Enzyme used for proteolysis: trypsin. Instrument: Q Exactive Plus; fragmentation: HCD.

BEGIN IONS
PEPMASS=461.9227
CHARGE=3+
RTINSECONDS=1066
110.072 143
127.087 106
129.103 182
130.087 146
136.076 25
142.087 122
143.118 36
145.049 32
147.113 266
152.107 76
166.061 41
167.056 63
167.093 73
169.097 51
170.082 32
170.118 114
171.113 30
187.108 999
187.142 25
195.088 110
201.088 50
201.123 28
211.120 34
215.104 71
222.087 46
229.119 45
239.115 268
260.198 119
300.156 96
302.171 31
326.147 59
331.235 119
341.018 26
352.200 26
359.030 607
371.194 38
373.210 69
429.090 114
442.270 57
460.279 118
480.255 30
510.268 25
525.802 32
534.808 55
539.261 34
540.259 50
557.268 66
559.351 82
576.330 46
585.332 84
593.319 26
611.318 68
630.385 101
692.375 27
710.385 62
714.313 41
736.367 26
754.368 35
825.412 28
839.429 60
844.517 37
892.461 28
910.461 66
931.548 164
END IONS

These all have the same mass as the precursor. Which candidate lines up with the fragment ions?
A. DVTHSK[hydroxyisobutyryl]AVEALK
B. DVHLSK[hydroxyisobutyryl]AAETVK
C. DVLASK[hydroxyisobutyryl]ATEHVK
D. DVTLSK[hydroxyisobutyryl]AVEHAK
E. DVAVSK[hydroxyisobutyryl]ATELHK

A, peptide DVTHSK[hydroxyisobutyryl]AVEALK.

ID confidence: 90%
Fragment ions: 110.072 -> imm. H | 129.103 -> y1-H2O | 130.087 -> y1-NH3 | 143.118 -> internal AV-CO | 147.113 -> y1 | 171.113 -> internal AV | 187.108 -> a2 | 201.088 -> internal EA | 201.123 -> internal VT | 211.120 -> internal TH-CO | 215.104 -> b2 | 229.119 -> internal VE | 239.115 -> internal TH | 260.198 -> y2 | 300.156 -> internal AVE | 302.171 -> internal SK[hydroxyisobutyryl] | 326.147 -> internal THS | 331.235 -> y3 | 371.194 -> internal AVEA | 373.210 -> internal SK[hydroxyisobutyryl]A | 442.270 -> y4-H2O | 460.279 -> y4 | 510.268 -> internal HSK[hydroxyisobutyryl]A | 525.802 -> y9-H2O++ | 534.808 -> y9++ | 559.351 -> y5 | 576.330 -> y10-H2O++ | 585.332 -> y10++ | 630.385 -> y6 | 692.375 -> prec++ | 736.367 -> b6-H2O | 754.368 -> b6 | 825.412 -> b7 | 844.517 -> y7 | 931.548 -> y8